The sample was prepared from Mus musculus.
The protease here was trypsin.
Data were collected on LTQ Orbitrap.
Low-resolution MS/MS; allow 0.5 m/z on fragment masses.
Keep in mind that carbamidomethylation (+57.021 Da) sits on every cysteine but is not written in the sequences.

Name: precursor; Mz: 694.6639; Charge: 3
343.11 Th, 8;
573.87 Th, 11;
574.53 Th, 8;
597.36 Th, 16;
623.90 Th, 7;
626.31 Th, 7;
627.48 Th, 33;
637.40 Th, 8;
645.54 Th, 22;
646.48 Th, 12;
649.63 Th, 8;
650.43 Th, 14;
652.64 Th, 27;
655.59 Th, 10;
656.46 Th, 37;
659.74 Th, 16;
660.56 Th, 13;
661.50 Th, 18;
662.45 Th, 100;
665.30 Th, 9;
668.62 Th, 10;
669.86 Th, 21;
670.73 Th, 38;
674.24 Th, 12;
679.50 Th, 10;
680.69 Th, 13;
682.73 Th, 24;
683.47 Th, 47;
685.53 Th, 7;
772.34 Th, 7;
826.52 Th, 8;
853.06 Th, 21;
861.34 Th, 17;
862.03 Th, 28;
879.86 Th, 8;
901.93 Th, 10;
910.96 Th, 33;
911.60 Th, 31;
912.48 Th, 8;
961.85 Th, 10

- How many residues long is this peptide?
  18 amino acid residues.

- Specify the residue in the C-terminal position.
  Lysine (K).

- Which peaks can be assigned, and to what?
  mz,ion
662.45,prec-H3PO4+++
627.48,y6
910.96,y16++
861.34,y15++
659.74,y12++
573.87,y10++ or b10++
679.50,b12-H3PO4++
961.85,y17++
343.11,b3-H2O
772.34,y14-H2O++

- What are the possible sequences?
  CTVCNEATPIKT[Phospho]PPTGKK
Assignment confidence: very likely
Alternative assignments: CTVCNEAT[Phospho]PIKTPPTGKK (long shot)

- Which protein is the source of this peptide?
  Type 2 phosphatidylinositol 4,5-bisphosphate 4-phosphatase (Pip4p2, Q9CZX7), residues 78 to 95.